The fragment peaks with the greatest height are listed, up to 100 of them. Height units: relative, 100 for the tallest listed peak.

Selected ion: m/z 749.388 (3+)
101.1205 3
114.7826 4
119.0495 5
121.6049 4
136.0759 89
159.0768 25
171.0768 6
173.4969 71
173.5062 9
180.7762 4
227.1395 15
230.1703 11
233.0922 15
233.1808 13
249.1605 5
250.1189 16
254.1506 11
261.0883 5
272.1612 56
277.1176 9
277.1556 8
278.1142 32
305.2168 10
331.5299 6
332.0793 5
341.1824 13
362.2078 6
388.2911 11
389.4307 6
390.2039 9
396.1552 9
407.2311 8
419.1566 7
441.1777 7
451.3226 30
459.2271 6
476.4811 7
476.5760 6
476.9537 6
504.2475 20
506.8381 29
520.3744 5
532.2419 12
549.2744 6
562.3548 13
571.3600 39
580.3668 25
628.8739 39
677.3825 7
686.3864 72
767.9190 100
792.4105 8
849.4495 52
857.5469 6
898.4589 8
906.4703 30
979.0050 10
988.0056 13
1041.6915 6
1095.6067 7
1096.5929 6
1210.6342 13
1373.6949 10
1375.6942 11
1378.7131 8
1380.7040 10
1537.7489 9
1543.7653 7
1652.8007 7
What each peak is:
y1 +K[TMTpro] 451.3226
y2 +E 580.3668
y3^2+ +K[TMTpro] 506.8381
y4^2+ +E 571.3600
y5^2+ +D 628.8739
y6^2+ +D 686.3864
y7^2+ +Y 767.9190
y8^2+ +Y 849.4495
y9^2+ +N 906.4703
y10^2+ +Y 988.0056
b2 +TG 159.0768
b3 +L 272.1612
b5 +YN 549.2744
y2-H2O 562.3548
y6-H2O^2+ 677.3825
y10-H2O^2+ 979.0050
b3-H2O 254.1506
b5-NH3 532.2419
LY-CO internal 249.1605
YN-CO internal 250.1189
LY internal 277.1556
YN internal 278.1142
YNY internal 441.1777
DDEK[TMTpro] internal 792.4105
imm Y 136.0759
whole tag 305.2168
Best candidate: TGLYNYYDDEK[TMTpro]EK[TMTpro]
Confidence: confident
Mods: a TMTpro tag on K11 and a TMTpro tag on K13 | Formula: C89[13C]14H154N18[15N]4O33 | Calculated monoisotopic mass: 2245.1400 Da | Matched intensity: 65% | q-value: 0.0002 | Source protein: Serpin H1 (Serpinh1, P19324) | Location: 239-251 | Precursor neutral mass: 2245.142 Da | Order not shown by the fragments: T1-G2

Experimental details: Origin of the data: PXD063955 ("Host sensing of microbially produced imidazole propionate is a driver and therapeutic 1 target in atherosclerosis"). The material is from Mus musculus. Peptides were produced with trypsin as the protease. Acquisition details: instrument Orbitrap Fusion, fragmentation HCD.